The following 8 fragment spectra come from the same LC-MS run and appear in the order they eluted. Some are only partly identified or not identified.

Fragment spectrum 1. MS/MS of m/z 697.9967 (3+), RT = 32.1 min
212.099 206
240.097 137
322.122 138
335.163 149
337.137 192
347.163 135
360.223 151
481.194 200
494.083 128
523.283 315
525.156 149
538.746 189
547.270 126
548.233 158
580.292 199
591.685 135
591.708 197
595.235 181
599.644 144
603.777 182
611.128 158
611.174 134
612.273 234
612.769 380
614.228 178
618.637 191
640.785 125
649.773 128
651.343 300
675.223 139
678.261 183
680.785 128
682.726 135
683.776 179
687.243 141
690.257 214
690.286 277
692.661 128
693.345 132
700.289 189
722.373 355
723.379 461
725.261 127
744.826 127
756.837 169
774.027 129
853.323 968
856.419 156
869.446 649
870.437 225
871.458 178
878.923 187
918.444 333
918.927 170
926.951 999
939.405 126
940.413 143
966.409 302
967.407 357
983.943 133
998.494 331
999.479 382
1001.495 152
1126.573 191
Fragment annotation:
| m/z | ion |
|---|---|
| 360.22 | y3 |
| 523.28 | y4 |
| 651.34 | y6 |
| 722.37 | y7 |
| 869.45 | y8 |
| 998.49 | y9 |
| 1126.57 | y10 |
| 926.95 | y17 2+ |
| 240.10 | b2 |
| 481.19 | b5 |
| 595.24 | b6 |
| 853.32 | b8 |
| 966.41 | b9 |
| 612.27 | b11 2+ |
| 756.84 | b14 2+ |
| 918.44 | y17-NH3 2+ |
| 538.75 | b10-H2O 2+ |
| 603.78 | b11-NH3 2+ |
| 212.10 | a2 |
| 967.41 | b9 13C |
Leading candidate: QE[Dehydrated]PGSNEEIKEFAAGYNVK (75%); or QEPGSNEE[Dehydrated]IKEFAAGYNVK (5%)

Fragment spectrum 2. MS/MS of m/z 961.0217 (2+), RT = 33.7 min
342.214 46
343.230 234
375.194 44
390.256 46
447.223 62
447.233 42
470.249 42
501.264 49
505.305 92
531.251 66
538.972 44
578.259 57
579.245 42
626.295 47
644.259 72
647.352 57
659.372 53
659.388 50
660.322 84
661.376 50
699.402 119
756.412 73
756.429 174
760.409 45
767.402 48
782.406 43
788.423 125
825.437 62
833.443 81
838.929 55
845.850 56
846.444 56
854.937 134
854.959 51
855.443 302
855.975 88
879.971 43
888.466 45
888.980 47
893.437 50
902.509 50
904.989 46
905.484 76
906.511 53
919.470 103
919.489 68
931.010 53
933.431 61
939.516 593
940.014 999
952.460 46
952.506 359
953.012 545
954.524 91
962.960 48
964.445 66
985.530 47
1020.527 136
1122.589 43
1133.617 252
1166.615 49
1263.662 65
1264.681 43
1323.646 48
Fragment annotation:
| m/z | ion |
|---|---|
| 343.23 | y3 |
| 699.40 | y6 |
| 756.43 | y7 |
| 919.49 | y8 |
| 1020.53 | y9 |
| 1133.62 | y10 |
| 854.94 | y15 2+ |
| 659.39 | b6 |
| 788.42 | b7 |
| 846.44 | y15-NH3 2+ |
| 342.21 | b3-H2O |
| 985.53 | b9-NH3 |
| 660.32 | b12-NH3 2+ |
| 952.51 | prec-NH3 2+ |
| 447.23 | int FGAK[Carbamyl] |
| 953.01 | prec-NH3 2+ 13C |
Leading candidate: LVFGAK[Carbamyl]EITYGNNKPVK (40%)

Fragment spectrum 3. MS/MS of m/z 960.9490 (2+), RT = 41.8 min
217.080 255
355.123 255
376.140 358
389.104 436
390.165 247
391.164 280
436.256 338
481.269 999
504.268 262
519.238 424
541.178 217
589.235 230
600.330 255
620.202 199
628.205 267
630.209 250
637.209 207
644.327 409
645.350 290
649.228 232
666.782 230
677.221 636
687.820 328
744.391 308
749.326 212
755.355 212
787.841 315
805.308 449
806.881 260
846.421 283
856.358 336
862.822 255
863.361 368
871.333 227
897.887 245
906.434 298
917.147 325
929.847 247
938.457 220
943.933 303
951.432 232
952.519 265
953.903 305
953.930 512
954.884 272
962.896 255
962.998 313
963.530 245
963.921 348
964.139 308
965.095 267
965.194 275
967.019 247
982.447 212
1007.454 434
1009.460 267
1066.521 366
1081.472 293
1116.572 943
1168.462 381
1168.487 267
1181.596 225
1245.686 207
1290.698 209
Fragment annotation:
| m/z | ion |
|---|---|
| 906.43 | y8 |
| 1116.57 | y10 |
| 744.39 | y13 2+ |
| 217.08 | b2 |
| 620.20 | b5 |
| 677.22 | b6 |
| 805.31 | b7 |
| 649.23 | a6 |
Leading candidate: TDC[Carbamidomethyl]GWGKPISESLESVR (65%)

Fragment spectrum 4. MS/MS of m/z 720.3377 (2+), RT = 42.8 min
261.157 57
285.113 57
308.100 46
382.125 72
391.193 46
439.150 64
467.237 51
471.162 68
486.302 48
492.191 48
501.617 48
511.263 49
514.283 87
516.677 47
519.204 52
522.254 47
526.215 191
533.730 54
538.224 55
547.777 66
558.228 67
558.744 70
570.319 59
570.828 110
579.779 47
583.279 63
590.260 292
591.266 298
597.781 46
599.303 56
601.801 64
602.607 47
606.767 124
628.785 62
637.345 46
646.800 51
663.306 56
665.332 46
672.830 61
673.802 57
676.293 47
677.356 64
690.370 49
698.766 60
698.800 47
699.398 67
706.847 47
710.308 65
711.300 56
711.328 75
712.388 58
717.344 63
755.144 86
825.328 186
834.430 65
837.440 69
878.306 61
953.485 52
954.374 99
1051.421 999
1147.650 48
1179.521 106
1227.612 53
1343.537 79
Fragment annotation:
| m/z | ion |
|---|---|
| 710.31 | y5 |
| 825.33 | y6 |
| 954.37 | y7 |
| 1051.42 | y8 |
| 526.22 | y8 2+ |
| 1179.52 | y9 |
| 590.26 | y9 2+ |
| 646.80 | y10 2+ |
| 261.16 | b2 |
| 486.30 | b4 |
| 711.33 | prec-H2O 2+ |
Leading candidate: FLKPEDEDYQR (99%)

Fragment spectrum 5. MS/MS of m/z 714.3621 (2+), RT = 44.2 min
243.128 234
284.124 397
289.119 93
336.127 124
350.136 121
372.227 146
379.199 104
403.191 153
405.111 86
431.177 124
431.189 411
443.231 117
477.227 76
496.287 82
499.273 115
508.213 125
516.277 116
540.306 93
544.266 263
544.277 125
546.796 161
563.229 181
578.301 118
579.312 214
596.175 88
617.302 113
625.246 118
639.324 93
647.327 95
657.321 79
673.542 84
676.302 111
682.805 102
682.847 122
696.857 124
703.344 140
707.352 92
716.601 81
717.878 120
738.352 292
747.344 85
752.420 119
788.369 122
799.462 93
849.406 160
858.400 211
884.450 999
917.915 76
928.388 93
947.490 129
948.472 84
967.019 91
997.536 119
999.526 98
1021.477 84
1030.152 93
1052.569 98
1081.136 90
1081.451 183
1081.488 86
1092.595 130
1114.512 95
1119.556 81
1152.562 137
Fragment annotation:
| m/z | ion |
|---|---|
| 579.31 | y5 |
| 884.45 | y8 |
| 997.54 | y9 |
| 499.27 | y9 2+ |
| 284.12 | b3 |
| 431.19 | b4 |
| 544.28 | b5 |
| 849.41 | b8 |
| 948.47 | b9 |
| 657.32 | y12-NH3 2+ |
| 403.19 | a4 |
| 516.28 | a5 |
Leading candidate: PADFIPAHVAFDK (65%)

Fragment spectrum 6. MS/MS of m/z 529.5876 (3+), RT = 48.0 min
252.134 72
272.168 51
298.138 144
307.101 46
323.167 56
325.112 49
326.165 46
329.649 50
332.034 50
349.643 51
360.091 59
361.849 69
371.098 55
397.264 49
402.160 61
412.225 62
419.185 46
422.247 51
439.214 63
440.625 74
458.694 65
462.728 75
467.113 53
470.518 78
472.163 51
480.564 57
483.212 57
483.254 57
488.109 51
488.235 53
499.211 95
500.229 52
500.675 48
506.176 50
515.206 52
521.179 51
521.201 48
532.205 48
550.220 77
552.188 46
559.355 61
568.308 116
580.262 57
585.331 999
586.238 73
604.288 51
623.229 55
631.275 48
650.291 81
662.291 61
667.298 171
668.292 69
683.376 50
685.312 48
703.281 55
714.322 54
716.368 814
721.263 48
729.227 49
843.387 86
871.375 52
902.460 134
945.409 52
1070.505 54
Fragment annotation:
| m/z | ion |
|---|---|
| 585.33 | y5 |
| 716.37 | y6 |
| 902.46 | y7 |
| 326.17 | b3 |
| 685.31 | b7 |
| 871.38 | b8 |
| 568.31 | y5-NH3 |
| 580.26 | b6-H2O |
| 667.30 | b7-H2O |
| 668.29 | b7-NH3 |
| 843.39 | a8 |
| 298.14 | int PEA |
| 402.16 | int EANS |
| 499.21 | int PEANS |
| 586.24 | int PEANSS |
Leading candidate: VPEANSSWMDT[Dehydrated]VIR (20%); or VPEANSSWMD[Dehydrated]TVIR (15%)

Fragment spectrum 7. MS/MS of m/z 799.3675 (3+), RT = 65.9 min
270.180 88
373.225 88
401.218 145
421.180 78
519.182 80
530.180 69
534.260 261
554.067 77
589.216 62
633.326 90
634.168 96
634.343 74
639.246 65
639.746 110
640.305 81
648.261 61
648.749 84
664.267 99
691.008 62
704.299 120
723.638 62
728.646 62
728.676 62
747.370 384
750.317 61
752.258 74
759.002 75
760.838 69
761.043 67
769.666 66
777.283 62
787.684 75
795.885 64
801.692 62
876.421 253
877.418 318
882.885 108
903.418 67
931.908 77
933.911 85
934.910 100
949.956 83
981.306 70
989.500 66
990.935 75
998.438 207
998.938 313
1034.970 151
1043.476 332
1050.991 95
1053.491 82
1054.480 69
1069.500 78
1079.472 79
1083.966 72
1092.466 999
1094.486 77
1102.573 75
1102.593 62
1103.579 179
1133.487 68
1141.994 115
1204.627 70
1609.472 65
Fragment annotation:
| m/z | ion |
|---|---|
| 421.18 | y3 |
| 534.26 | y4 |
| 633.33 | y5 |
| 747.37 | y6 |
| 876.42 | y7 |
| 989.50 | y8 |
| 1102.59 | y9 |
| 933.91 | y16 2+ |
| 998.44 | y17 2+ |
| 1092.47 | y19 2+ |
| 728.65 | y19 3+ |
| 1141.99 | y20 2+ |
| 270.18 | b3 |
| 401.22 | b4 |
| 704.30 | b13 2+ |
| 760.84 | b14 2+ |
| 931.91 | b17 2+ |
| 1043.48 | y19-H3PO4 2+ |
| 1083.97 | y19-NH3 2+ |
| 1133.49 | y20-NH3 2+ |
| 639.25 | b12-NH3 2+ |
| 373.23 | a4 |
| 998.94 | y17 2+ 13C |
Leading candidate: LVGMENSSS[Phospho]HATLIENVLMDR (35%); or LVGMENSS[Phospho]SHATLIENVLMDR (25%); or LVGMENS[Phospho]SSHATLIENVLMDR (20%); or LVGMENSSSHAT[Phospho]LIENVLMDR (20%)

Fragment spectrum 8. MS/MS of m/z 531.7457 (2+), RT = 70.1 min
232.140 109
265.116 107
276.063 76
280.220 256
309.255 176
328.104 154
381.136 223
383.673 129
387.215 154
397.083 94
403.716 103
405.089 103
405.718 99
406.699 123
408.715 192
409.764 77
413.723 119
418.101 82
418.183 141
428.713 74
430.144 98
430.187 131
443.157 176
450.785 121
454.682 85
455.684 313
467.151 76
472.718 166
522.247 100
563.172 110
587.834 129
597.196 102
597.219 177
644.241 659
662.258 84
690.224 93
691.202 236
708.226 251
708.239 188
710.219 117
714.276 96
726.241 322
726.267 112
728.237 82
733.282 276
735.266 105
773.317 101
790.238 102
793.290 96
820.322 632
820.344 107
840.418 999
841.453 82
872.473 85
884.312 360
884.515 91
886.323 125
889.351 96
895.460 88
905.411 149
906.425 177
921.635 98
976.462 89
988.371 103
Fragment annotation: none made
Leading candidate: none found

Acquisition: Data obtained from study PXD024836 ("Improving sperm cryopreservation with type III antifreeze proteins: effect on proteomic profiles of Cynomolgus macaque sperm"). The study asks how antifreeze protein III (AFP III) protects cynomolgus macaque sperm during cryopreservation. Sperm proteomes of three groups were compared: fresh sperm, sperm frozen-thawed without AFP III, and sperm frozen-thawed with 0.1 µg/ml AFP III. Recorded for this sample: organism: Macaca fascicularis; material: sperm. Proteolysis was carried out with trypsin. Mass spectrometer used: timsTOF Pro.